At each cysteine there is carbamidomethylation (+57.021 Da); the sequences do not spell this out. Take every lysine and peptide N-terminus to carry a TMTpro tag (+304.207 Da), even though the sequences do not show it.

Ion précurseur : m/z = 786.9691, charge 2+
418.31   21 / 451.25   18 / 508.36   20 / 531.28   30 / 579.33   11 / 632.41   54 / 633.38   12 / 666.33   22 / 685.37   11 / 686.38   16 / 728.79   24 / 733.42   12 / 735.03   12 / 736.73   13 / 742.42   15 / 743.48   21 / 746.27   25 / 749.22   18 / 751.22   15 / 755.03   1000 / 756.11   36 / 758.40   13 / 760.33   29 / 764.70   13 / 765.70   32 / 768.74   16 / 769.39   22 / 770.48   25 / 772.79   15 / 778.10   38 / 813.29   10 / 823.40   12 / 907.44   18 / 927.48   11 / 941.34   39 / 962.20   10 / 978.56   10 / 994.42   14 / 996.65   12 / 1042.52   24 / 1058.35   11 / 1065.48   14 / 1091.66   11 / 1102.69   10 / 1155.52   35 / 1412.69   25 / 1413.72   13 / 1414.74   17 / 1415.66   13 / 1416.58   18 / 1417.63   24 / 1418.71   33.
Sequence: LLTQM[Oxidation]SAGK, 99%
PTMs: oxidation on M5
Formula: C56[13C]14H123N13[15N]4O20S
Backbone bonds with an ion: 8 of 8
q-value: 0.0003
Protein's organism: Homo sapiens
Peaks accounted for: y1 (451.25), y2 (508.36), y3 (579.33), y4 (666.33), y6 (941.34), y7 (1042.52), y8 (1155.52), b1 (418.31), b2 (531.28), b3 (632.41), b4 (760.33), b4-NH3 (743.48), p-H2O++ (778.10), b3 M+1 (633.38)

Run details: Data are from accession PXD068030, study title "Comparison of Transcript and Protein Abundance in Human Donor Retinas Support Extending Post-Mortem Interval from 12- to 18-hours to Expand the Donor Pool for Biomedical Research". The sample comes from Homo sapiens. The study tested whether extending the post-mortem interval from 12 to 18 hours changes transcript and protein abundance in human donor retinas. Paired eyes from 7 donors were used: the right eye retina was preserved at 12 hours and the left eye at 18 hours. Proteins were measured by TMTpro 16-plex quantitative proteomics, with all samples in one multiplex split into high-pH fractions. Recorded for this sample: material: retina (macular punch inferior to fovea); mixed in multiplex: post-mortem interval 12 h and 18 h, 7 donors; fraction: high pH fraction 32% acetonitrile. Enzyme: trypsin. Spectra were acquired by CID fragmentation; the instrument was Orbitrap Eclipse. Expect fragment mass errors of up to 0.5 m/z.